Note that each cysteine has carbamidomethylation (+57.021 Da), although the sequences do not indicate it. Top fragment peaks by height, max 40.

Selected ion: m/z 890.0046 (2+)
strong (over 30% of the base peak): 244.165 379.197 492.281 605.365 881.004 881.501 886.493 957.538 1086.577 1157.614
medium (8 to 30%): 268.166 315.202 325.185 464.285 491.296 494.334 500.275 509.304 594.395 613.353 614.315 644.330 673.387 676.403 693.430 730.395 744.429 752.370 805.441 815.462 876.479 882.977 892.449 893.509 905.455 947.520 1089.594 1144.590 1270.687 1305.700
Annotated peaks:
244.165  y2+
268.166  int(PVA)
315.202  y3+
325.185  b3+
379.197  b4-NH3+
491.296  b5-H2O+
492.281  b5-NH3+
494.334  int(PVALI)
509.304  b5+
605.365  b6-NH3+
673.387  y7+
676.403  b7-NH3+
693.430  b7+
744.429  y8+
805.441  b8-NH3+
815.462  y9+
876.479  b9-NH3+
881.004  p-H2O++
881.501  p-NH3++
886.493  y10+
893.509  b9+
947.520  b10-NH3+
957.538  y11+
1086.577  y12+
1089.594  b12-NH3+
1157.614  y13+
1270.687  y14+
Top hit: QPVALIAEAAAASASLAPK
Probability correct: 99%
Mods: none; Matched intensity: 86%; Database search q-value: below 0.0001; Measured neutral mass: 1777.995 Da; Residues the ladder does not order: Q1-V3, A4-L5, S13-L16, P18-K19

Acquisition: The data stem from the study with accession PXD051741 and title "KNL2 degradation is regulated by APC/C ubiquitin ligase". Sample: Arabidopsis thaliana. Digestion enzyme: trypsin. MS/MS acquired on maXis.